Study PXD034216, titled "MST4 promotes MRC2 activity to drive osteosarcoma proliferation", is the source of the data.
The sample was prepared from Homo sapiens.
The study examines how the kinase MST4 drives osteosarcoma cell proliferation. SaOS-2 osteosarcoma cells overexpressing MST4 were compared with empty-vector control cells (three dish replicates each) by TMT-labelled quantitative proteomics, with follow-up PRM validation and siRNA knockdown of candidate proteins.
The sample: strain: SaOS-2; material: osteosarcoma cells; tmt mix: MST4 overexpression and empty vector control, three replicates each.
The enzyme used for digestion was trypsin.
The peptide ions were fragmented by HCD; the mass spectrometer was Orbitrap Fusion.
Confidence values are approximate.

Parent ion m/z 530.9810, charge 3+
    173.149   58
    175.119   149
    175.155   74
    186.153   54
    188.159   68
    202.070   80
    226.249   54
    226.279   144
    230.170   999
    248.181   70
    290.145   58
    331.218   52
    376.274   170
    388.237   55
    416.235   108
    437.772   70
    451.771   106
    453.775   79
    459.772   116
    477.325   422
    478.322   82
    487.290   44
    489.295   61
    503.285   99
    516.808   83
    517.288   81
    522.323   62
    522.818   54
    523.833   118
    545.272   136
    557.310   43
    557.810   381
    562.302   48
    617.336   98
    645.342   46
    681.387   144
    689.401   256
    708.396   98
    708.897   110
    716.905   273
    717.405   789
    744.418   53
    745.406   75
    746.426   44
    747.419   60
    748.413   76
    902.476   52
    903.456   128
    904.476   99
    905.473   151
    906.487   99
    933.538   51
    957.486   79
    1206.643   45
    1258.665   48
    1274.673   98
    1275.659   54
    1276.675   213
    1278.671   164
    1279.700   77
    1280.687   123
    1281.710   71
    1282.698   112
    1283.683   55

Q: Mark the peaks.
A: 230.17 tag ion | 376.27 y1 | 388.24 a2 | 416.24 b2 | 451.77 b4(2+) | 477.33 y2 | 517.29 a3 | 523.83 y5(2+) | 545.27 b3 | 557.81 b6(2+) | 689.40 y4

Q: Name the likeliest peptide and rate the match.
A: (tmt)-GEEK(tmt)PDTK(tmt)
Conf.: good